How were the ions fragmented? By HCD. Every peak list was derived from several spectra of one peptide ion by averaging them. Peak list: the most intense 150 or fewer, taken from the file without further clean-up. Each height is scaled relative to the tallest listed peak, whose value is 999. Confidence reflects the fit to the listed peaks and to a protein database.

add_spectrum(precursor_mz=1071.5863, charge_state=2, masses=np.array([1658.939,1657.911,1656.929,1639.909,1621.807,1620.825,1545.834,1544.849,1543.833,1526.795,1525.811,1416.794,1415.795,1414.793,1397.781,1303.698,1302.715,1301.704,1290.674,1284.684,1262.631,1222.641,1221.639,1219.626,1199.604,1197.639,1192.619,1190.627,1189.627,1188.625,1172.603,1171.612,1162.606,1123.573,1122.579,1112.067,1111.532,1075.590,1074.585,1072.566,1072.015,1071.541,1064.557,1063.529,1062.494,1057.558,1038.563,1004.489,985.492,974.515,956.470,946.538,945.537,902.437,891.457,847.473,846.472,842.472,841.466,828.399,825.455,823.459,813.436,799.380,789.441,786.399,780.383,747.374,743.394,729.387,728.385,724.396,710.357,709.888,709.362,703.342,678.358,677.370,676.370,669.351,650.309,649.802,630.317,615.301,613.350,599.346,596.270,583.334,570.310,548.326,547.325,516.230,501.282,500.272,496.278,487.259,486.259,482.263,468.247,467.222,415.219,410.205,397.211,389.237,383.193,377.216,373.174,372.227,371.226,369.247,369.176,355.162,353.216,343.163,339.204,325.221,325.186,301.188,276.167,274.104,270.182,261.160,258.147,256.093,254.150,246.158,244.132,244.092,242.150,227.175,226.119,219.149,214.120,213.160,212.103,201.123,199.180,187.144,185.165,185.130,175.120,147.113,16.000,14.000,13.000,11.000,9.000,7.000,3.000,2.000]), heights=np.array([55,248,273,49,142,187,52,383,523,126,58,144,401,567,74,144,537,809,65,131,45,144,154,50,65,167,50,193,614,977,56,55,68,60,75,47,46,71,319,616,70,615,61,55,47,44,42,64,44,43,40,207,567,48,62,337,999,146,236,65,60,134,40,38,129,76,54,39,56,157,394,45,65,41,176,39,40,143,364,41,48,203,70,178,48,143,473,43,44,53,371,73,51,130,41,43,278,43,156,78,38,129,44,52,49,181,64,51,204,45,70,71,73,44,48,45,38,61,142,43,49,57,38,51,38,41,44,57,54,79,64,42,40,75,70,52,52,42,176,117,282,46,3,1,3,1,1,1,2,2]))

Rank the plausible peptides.
VIN[Deamidated]SALELLNEVGIEGLTTR (confident, 99%)

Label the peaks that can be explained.
175.120	y1
185.130	int AL
185.165	a2
199.180	int LL-CO
213.160	b2
227.175	int LL
244.092	int NE
256.093	int N[Deamidated]SA-H2O
270.182	int VGI
274.104	int N[Deamidated]SA
276.167	y2
343.163	int NEV
377.216	y3
397.211	b4-H2O
415.219	b4
468.247	b5-H2O
486.259	b5
487.259	b5 M+1
547.325	y5
548.326	y5 M+1
599.346	b6
676.370	y6
677.370	y6 M+1
728.385	b7
729.387	b7 M+1
789.441	y7
823.459	b8-H2O
841.466	b8
842.472	b8 M+1
846.472	y8
847.473	y8 M+1
945.537	y9
946.538	y9 M+1
1057.558	y10-NH3
1074.585	y10
1075.590	y10 M+1
1171.612	y11-NH3
1172.603	y11-NH3 M+1
1188.625	y11
1189.627	y11 M+1
1190.627	y11 M+2
1197.639	b11
1284.684	y12-NH3
1301.704	y12
1302.715	y12 M+1
1303.698	y12 M+2
1397.781	y13-NH3
1414.793	y13
1415.795	y13 M+1
1416.794	y13 M+2
1525.811	y14-H2O
1526.795	y14-NH3
1543.833	y14
1544.849	y14 M+1
1545.834	y14 M+2
1639.909	y15-NH3
1656.929	y15
1657.911	y15 M+1
1658.939	y15 M+2